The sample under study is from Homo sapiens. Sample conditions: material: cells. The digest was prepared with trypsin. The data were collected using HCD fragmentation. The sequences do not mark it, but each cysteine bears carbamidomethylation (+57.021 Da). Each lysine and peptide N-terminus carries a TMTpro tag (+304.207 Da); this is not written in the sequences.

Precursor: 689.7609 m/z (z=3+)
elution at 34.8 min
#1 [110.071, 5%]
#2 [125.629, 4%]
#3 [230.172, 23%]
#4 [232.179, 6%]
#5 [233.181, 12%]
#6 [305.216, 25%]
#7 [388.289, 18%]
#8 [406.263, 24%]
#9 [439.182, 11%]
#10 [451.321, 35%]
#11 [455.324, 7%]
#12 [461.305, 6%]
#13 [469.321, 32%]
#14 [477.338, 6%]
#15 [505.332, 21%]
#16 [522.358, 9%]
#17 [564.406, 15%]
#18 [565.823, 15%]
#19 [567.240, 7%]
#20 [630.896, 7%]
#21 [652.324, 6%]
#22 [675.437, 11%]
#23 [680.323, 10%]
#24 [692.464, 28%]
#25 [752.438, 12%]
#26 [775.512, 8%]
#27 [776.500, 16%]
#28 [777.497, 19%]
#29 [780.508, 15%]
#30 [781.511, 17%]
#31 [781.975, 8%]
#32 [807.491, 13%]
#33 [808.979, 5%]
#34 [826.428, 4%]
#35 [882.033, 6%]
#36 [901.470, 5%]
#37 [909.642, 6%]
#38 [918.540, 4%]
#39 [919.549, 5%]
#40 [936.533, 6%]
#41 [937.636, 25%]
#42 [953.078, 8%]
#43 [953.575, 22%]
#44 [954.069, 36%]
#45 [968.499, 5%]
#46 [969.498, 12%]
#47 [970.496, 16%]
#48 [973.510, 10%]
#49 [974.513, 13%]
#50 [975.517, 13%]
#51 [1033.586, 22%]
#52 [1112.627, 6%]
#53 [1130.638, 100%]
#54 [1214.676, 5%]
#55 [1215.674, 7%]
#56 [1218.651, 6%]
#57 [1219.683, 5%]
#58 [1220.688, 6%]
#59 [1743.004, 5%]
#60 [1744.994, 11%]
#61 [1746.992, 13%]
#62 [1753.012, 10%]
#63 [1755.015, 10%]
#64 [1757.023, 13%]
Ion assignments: y1 451.321; y2 564.406; y3 692.464; y4 807.491; y5 936.533; y6 1033.586; y7 1130.638; y7^2 565.823; y8^2 781.975; b1 406.263; b2 505.332; b3 937.636; b3^2 469.321; b6^2 630.896; b8^2 752.438; b9^2 808.979; y3-NH3 675.437; y7-H2O 1112.627; a2 477.338; a3 909.642; internal PPED 439.182; internal PPEDQ 567.240; internal PPEDQL 680.323; cleaved tag 305.216
Sequence: TVKPPEDQLK
Match probability: 0.99
Calculated mass: 2066.2557 Da | Backbone bonds with an ion: 9 of 9 | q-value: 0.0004 | From protein: Probable helicase with zinc finger domain (HELZ, P42694) | Protein positions: 1836-1845 | Neutral mass: 2066.261 Da